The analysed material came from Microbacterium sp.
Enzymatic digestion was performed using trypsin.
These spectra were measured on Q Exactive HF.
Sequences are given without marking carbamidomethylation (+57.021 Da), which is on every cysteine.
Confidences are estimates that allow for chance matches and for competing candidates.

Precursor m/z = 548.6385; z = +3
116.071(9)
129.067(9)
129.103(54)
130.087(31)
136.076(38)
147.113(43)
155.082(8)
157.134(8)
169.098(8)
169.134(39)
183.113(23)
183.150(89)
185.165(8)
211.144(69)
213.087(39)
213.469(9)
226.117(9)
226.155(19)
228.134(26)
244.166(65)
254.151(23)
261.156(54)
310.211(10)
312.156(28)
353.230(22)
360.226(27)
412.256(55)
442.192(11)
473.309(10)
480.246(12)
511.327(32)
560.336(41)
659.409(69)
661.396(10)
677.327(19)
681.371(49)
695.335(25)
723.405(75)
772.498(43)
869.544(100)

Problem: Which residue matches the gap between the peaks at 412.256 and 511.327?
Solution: Gap: 99.071 | Match: valine (V) | Residue mass: 99.068

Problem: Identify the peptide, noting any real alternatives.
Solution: {"APDGTPGVIIPDVPAPK": "high"}

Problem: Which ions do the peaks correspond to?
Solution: 147.113 y_1; 244.166 y_2; 412.256 y_4; 511.327 y_5; 723.405 y_7; 169.098 b_2; 442.192 b_5; 695.335 b_8; 129.103 y_1-H2O; 130.087 y_1-NH3; 226.155 y_2-H2O; 677.327 b_8-H2O; 254.151 internal PGV; 312.156 internal PDV; 480.246 internal PDVPA
Probable co-eluting peptide: GAVPLVSLVGGK, 2+, precursor 548.84. Ions: 129.067 b_2; 228.134 b_3; 261.156 y_3; 360.226 y_4; 473.309 y_5; 659.409 y_7; 772.498 y_8; 869.544 y_9